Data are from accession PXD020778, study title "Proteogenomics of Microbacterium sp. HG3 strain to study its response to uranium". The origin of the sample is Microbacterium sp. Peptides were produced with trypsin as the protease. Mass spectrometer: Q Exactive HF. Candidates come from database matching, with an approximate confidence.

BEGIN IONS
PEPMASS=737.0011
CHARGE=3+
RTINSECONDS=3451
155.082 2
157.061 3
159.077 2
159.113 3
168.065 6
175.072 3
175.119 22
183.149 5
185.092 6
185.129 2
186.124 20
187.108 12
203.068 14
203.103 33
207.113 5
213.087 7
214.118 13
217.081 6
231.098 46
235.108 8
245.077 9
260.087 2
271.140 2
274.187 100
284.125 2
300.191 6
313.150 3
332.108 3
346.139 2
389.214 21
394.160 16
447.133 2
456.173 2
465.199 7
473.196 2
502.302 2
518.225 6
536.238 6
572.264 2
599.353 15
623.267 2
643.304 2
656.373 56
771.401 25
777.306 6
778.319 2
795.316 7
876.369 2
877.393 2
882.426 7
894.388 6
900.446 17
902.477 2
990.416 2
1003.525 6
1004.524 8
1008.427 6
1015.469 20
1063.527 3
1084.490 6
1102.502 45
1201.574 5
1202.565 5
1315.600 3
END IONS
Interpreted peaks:
175.119 y1 +R
274.187 y2 +V
389.214 y3 +D
502.302 y4 +I
599.353 y5 +P
656.373 y6 +G
771.401 y7 +D
900.446 y8 +E
1015.469 y9 +D
1102.502 y10 +S
1201.574 y11 +V
231.098 b2 +TE
394.160 b3 +Y
465.199 b4 +A
536.238 b5 +A
623.267 b6 +S
795.316 b8 +DG
894.388 b9 +V
1008.427 b10 +N
882.426 y8-H2O
1084.490 y10-H2O
213.087 b2-H2O
518.225 b5-H2O
777.306 b8-H2O
876.369 b9-H2O
990.416 b10-H2O
203.103 a2
155.082 internal GP
159.077 internal AS
159.113 internal VS-CO
175.072 internal SD-CO
186.124 internal VN-CO
187.108 internal VS
203.068 internal SD
207.113 internal YA-CO
214.118 internal VN
217.081 internal DE-CO
235.108 internal YA
245.077 internal DE
260.087 internal SDG
271.140 internal GVN
332.108 internal SDE
447.133 internal SDED
Suggested sequence: TEYAASDGVNVSDEDGPIDVR
Chance of being right: 99%
Modifications: none | Formula: C91H141N25O39 | Intensity explained: 89% | Cleavages seen: 18 of 20 | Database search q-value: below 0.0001 | Residues whose order the peaks leave open: T1-E2, D7-G8